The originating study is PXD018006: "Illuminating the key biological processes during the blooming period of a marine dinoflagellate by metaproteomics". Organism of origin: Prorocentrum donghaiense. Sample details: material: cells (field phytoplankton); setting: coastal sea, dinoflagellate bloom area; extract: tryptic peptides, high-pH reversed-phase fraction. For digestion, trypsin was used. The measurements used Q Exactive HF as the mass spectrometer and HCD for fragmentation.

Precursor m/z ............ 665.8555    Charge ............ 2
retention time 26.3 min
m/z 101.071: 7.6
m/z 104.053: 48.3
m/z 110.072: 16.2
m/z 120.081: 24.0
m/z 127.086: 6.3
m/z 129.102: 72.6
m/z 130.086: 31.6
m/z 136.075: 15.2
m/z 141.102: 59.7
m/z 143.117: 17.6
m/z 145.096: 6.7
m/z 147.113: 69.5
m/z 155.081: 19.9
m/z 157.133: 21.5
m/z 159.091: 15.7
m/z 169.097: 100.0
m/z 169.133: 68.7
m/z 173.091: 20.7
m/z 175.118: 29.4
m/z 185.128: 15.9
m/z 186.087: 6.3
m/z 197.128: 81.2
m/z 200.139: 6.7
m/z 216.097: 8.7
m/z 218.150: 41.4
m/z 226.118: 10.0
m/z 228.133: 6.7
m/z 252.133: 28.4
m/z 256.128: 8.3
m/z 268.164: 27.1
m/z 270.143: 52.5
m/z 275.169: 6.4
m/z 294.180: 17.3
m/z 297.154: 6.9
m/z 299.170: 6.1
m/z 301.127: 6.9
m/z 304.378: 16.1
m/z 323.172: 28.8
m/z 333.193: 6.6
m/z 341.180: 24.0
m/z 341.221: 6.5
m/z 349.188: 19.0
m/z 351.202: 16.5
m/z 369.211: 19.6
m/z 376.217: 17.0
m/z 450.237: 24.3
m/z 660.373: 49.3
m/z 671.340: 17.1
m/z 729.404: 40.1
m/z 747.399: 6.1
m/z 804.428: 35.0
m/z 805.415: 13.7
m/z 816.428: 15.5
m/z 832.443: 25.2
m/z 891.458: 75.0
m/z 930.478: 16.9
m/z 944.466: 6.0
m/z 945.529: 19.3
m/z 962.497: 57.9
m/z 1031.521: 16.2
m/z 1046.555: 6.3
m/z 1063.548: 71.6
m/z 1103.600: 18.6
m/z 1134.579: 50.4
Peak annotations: none made
Matches: none found
Precursor neutral mass: 1329.696 Da